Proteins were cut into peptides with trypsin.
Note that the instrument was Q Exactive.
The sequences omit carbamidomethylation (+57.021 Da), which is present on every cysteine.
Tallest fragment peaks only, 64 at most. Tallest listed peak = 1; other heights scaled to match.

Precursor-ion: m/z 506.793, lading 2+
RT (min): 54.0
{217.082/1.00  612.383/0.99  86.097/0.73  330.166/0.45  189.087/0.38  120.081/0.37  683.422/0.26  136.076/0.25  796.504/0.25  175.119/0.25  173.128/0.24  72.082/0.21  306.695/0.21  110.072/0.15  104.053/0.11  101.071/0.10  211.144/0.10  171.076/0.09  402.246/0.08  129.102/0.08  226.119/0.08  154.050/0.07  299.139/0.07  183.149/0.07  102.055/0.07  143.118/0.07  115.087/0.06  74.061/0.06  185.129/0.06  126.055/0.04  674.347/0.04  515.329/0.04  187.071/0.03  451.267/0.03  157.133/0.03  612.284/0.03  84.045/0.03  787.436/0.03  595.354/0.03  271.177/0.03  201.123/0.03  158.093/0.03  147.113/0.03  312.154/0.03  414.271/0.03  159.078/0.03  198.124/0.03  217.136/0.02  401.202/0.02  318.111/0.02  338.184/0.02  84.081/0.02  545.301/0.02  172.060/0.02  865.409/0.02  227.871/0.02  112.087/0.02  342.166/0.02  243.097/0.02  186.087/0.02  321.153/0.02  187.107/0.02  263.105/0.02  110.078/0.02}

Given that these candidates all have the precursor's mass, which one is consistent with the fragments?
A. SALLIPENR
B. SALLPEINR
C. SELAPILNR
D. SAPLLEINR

C
In terms of matched b and y ions, the counts are 2 for A, 3 for B, 10 for C and 3 for D.

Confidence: firm, 99%
Annotation:
  175.119 y1+
  402.246 y3+
  515.329 y4+
  612.383 y5+
  306.695 y5++
  683.422 y6+
  796.504 y7+
  217.082 b2+
  330.166 b3+
  401.202 b4+
  158.093 y1-NH3+
  595.354 y5-NH3+
  312.154 b3-H2O+
  189.087 a2+
  157.133 internal LA-CO
  183.149 internal PI-CO
  185.129 internal LA
  211.144 internal PI
  84.045 imm. E-H2O
  86.097 imm. L/I
  102.055 imm. E
  112.087 imm. R-NH3